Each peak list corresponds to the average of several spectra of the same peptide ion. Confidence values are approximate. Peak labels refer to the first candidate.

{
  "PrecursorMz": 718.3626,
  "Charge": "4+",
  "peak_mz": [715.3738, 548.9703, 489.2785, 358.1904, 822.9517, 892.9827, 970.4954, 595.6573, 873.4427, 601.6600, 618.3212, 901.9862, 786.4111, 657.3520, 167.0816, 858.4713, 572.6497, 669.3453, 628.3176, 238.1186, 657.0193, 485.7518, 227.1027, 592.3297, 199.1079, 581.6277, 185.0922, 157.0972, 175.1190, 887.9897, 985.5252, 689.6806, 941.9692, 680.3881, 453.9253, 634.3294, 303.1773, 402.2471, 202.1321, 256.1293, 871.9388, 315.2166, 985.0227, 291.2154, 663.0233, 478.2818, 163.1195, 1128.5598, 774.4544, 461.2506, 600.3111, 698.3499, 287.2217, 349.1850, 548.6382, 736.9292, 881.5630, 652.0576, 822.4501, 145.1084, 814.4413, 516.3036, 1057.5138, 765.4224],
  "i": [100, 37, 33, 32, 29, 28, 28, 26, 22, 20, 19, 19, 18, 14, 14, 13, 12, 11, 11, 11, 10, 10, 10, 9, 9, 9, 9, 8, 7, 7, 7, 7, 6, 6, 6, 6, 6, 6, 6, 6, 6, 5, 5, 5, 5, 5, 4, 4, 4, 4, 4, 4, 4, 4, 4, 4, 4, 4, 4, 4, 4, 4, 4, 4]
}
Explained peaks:
715.3738	y7
489.2785	y5
358.1904	y7++
822.9517	b13-H3PO4++
970.4954	y10
873.4427	y9
618.3212	y6
901.9862	b15-H3PO4++
786.4111	y8
167.0816	SP-H2O internal
858.4713	b14-H3PO4++
238.1186	ASP-H2O internal
485.7518	y10++
227.1027	PE internal
199.1079	PE-CO internal
581.6277	b13+++
185.0922	SP internal
157.0972	VG internal
175.1190	y1
941.9692	b15-H2O++
680.3881	b10-H3PO4++
303.1773	y3
402.2471	y4
202.1321	b1
256.1293	ASP internal
871.9388	b13++
315.2166	b2
478.2818	b3
1128.5598	y12
461.2506	b7++
600.3111	y6-H2O
698.3499	y7-NH3
287.2217	a2
349.1850	y7-H2O++
736.9292	b11-H3PO4++
145.1084	tag ion
Plausible peptides: {"(+144.10)-GIYASERPK(+144.10)S(+79.97)LGDASPSAPESVGAR": "70%", "(+144.10)-GIYAS(+79.97)ERPK(+144.10)SLGDASPSAPESVGAR": "25%"}
Species: Mus musculus

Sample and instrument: Organism of origin: Mus musculus. The experiment used HCD for fragmentation.